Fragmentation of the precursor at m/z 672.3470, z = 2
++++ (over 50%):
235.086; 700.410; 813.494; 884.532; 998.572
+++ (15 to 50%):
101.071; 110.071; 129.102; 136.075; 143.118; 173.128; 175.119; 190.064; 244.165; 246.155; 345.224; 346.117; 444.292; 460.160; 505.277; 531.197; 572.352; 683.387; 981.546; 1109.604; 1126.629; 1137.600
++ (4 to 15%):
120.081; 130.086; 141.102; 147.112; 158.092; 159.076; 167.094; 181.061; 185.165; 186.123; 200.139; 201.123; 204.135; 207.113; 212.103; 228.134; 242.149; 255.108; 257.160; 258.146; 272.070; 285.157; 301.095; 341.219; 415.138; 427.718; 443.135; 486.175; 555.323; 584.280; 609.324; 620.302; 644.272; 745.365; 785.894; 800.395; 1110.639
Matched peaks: 175.119: y1 +R, 246.155: y2 +A, 345.224: y3 +V, 444.292: y4 +V, 572.352: y5 +Q, 700.410: y6 +Q, 813.494: y7 +L, 884.532: y8 +A, 998.572: y9 +N, 1126.629: y10 +Q, 346.117: b2 +[Carbamidomethyl]-C[Carbamidomethyl]Q, 460.160: b3 +N, 531.197: b4 +A, 158.092: y1-17, 555.323: y5-17, 683.387: y6-17, 981.546: y9-17, 1109.604: y10-17, 443.135: b3-17, 190.064: a1, 200.139: int(QV-28), 228.134: int(QV), 242.149: int(LQ), 101.071: Q immonium
What it could be: {"[Carbamidomethyl]-C[Carbamidomethyl]QNALQQVVAR": "90%"}
Modifications: carbamidomethylation on the N-terminus and carbamidomethylation on C1
Formula: C54H94N20O18S
Calculated mass: 1342.6776 Da
Precursor mass error: +1.4 ppm
Bond coverage: 10 of 10
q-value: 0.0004
Residues whose order the peaks leave open: none

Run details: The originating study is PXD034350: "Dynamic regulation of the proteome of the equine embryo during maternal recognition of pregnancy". Source organism: Equus caballus. Conditions of this sample: material: embryo (conceptus). Enzyme: trypsin. Data were collected with HCD fragmentation on Q Exactive HF.